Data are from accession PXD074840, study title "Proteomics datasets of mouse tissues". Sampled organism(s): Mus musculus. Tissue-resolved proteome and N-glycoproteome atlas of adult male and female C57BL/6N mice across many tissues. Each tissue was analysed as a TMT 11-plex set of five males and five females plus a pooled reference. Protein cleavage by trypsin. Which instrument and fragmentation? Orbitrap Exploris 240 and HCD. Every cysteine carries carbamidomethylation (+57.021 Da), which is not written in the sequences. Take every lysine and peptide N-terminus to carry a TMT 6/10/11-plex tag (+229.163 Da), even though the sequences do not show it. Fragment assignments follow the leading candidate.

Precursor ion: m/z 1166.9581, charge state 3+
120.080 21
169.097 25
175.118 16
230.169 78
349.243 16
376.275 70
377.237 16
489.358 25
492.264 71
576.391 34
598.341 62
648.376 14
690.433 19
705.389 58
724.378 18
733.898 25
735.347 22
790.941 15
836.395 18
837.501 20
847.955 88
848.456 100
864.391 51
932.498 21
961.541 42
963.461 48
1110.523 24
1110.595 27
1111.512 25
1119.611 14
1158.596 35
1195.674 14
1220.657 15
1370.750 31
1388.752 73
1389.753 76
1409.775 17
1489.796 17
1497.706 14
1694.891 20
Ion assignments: 175.12 = y(1) | 961.54 = y(9) | 1119.61 = y(11) | 1220.66 = y(12) | 1388.75 = y(14) | 1489.80 = y(15) | 1195.67 = b(8) | 598.34 = b(8)^2 | 1409.78 = b(10) | 705.39 = b(10)^2 | 733.90 = b(11)^2 | 1694.89 = b(13) | 847.96 = b(13)^2 | 1370.75 = y(14)-18 | 120.08 = imm(F) | 230.17 = intact tag | 848.46 = b(13)^2 iso1 | 1389.75 = y(14) iso1
First choice: RPIHLSFDVDGLDPAFTPATGTPVLGGLSYR (prob. 90%)
Elemental formula: C157[13C]4H249N40[15N]O46
Theoretical neutral mass: 3497.8510 Da
Error: +0.4 ppm
Matched intensity: 55%
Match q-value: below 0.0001
Precursor neutral mass: 3497.852 Da
Stretches of unproven order: R1-D8, V9-D10, L12-D13, P14-F16, P18-A19, G21-T22, P23-Y30